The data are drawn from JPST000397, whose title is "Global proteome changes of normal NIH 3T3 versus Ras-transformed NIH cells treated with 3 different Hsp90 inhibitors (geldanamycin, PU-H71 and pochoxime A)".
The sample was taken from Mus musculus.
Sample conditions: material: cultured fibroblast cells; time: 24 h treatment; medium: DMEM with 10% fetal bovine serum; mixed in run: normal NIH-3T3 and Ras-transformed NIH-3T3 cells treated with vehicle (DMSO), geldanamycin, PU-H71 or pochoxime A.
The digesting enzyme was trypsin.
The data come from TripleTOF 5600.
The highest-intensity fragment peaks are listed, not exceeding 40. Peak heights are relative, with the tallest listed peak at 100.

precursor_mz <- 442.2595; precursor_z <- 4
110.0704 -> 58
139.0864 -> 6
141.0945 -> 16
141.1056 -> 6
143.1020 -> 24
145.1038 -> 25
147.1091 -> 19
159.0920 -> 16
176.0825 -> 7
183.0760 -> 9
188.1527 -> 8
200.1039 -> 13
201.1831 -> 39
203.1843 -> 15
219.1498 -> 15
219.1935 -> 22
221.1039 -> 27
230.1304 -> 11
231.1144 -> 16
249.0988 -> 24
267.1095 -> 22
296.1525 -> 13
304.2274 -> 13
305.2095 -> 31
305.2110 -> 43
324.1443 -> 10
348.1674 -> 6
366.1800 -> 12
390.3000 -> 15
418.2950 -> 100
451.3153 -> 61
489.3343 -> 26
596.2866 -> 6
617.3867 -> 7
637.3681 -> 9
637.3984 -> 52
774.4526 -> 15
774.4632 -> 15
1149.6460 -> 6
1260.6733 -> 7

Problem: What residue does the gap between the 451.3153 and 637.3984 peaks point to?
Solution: The two peaks differ by 186.0831; this matches tryptophan (W), residue mass 186.0793.

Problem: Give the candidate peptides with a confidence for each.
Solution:
- (+304.21)-LAQFVEHWK(+304.21)	confident

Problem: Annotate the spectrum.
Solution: 110.0704 [immonium H], 159.0920 [immonium W], 200.1039 [internal AQ], 249.0988 [internal EH-H2O], 267.1095 [internal EH], 305.2110 [tag ion], 324.1443 [internal HW], 390.3000 [a1+], 418.2950 [b1+], 451.3153 [y1+], 489.3343 [b2+], 617.3867 [b3+], 637.3984 [y2+], 774.4526 [y3+], 1149.6460 [y6+], 1260.6733 [y7-NH3+]